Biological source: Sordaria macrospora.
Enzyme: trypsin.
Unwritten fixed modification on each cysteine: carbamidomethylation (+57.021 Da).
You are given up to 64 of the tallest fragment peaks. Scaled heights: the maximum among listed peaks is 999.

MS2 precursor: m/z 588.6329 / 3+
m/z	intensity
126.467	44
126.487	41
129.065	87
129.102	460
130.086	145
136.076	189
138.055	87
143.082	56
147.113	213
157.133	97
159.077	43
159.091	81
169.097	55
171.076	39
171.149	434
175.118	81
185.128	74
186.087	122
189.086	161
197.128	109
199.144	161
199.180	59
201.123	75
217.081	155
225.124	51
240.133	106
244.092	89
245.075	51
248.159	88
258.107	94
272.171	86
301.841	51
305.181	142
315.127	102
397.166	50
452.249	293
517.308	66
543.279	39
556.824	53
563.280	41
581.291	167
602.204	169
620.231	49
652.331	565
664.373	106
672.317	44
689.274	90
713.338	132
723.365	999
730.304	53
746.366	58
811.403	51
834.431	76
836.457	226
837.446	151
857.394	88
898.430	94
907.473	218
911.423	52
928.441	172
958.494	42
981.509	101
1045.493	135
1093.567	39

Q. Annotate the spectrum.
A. 129.102 y1-H2O | 130.086 y1-NH3 | 143.082 AA internal | 147.113 y1 | 157.133 AL-CO internal | 159.077 GT internal | 171.149 a2 | 185.128 AL internal | 186.087 GQ internal | 189.086 SE-CO internal | 199.144 b2 | 217.081 SE internal | 248.159 y2 | 258.107 EQ internal | 305.181 y3 | 315.127 QEG internal | 452.249 y4 | 543.279 b5 | 563.280 y5-H2O | 581.291 y5 | 652.331 y6 | 672.317 b6 | 723.365 y7 | 836.457 y8 | 857.394 b8 | 928.441 b9

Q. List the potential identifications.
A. VVSEQEGQALAAEFGTK [0.99]